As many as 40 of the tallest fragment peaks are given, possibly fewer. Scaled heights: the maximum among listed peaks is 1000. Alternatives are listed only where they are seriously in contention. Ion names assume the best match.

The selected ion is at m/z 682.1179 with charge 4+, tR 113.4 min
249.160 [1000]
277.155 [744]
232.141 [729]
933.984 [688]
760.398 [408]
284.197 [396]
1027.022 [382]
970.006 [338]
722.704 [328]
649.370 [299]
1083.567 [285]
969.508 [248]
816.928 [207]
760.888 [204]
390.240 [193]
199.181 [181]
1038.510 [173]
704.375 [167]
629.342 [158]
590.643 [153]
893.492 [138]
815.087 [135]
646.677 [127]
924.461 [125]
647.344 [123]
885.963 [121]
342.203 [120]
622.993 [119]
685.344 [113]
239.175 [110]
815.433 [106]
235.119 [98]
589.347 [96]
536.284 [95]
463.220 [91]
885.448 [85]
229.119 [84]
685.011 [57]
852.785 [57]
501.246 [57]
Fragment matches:
y2+ 232.141
y5+ 501.246
y12++ 629.342
y14++ 760.398
y15++ 816.928
y16++ 885.448
y16+++ 590.643
y17++ 933.984
y17+++ 622.993
y18++ 969.508
y18+++ 646.677
y19++ 1027.022
y19+++ 685.011
y20++ 1083.567
y20+++ 722.704
b3+ 284.197
internal LD 229.119
internal PH 235.119
internal LY-CO 249.160
internal LY 277.155
internal ILD 342.203
internal LYI 390.240
y19+++ isotope 685.344
y18++ isotope 970.006
Proposed peptide: AVLYILDAPHLFDRPGGIYLGPDGR
Assignment confidence: 90%
Other possibilities: none in contention
Modified residues: none
Molecular formula: C127H193N33O34
Calculated mass: 2724.4388 Da
Precursor error: +1.4 ppm
Bond coverage: 11 of 24
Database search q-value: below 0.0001
Protein's organism: Paracoccus denitrificans
Neutral mass: 2724.442 Da

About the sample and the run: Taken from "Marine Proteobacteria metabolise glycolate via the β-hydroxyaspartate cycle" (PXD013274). Taxon: Paracoccus denitrificans PD1222. Sample details: strain: PD1222; material: cells; time: mid-exponential phase; extract: SDS lysate, tryptic peptides (SP3). The digesting enzyme was trypsin. Recorded on Q Exactive.